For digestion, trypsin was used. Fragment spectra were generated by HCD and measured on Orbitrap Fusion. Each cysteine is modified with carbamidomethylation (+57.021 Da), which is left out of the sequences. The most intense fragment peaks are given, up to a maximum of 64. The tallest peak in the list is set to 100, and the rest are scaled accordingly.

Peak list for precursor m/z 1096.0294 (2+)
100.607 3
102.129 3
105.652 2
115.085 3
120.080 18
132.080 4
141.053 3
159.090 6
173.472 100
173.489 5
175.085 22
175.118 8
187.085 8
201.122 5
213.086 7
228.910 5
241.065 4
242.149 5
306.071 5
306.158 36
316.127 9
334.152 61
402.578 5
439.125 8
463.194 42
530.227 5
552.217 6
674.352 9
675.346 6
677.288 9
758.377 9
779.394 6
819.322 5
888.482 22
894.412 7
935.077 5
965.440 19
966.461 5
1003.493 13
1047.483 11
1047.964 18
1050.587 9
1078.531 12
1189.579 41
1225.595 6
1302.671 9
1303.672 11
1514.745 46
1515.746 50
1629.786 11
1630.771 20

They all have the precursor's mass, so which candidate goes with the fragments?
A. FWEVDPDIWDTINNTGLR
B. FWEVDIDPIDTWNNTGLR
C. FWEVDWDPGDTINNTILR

Best fit: A

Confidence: 0.99
Fragment ions: 120.080 immonium F, 159.090 immonium W, 175.118 y1, 213.086 internal DP, 306.158 a2, 316.127 internal WE, 334.152 b2, 463.194 b3, 674.352 y6, 677.288 b5, 888.482 y8, 1189.579 y10, 1302.671 y11, 1303.672 y11 iso1, 1514.745 y13, 1515.746 y13 iso1, 1629.786 y14